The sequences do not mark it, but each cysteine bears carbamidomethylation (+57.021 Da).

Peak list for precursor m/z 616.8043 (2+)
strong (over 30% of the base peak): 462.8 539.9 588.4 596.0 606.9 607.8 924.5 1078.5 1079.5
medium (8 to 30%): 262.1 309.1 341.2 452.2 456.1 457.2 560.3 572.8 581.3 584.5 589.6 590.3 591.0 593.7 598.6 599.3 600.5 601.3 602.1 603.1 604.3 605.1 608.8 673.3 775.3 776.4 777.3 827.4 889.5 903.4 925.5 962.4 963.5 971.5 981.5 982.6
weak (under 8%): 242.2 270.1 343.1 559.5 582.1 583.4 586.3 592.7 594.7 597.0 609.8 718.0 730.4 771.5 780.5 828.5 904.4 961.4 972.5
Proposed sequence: GPPGPPGPQGESR (confidence 99%)
Molecular formula: C52H81N17O18 | Calculated mass: 1231.5945 Da | Explained intensity: 48% | Backbone bonds with an ion: 8 of 12 | From protein: Collagen alpha-1(XII) chain (Col12a1, P70560) | Residues: 197-209 | Precursor neutral mass: 1231.594 Da
Matched peaks:
- y2, 262.1
- y6, 673.3
- y7, 730.4
- y8, 827.4
- y9, 924.5
- y9²⁺, 462.8
- y10, 981.5
- y11, 1078.5
- y11²⁺, 539.9
- y12²⁺, 588.4
- b4, 309.1
- b7, 560.3
- b11, 971.5
- precursor-H2O²⁺, 607.8
- y8 M+1, 828.5
- y9 M+1, 925.5
- b11 M+1, 972.5
- y10 M+1, 982.6
- y11 M+1, 1079.5

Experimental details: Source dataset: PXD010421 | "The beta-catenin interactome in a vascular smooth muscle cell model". Species: Rattus norvegicus. Sample details: strain: A10 (ATCC CRL-1476); material: aortic vascular smooth muscle cells; medium: high glucose DMEM with 10% fetal bovine serum; treatment: anti-beta-catenin antibody pull-down; extract: immunoprecipitate eluate. Proteolysis was carried out with trypsin. Spectra were acquired by CID fragmentation; the instrument was LTQ Orbitrap Elite. Fragment m/z values are accurate only to about 0.5.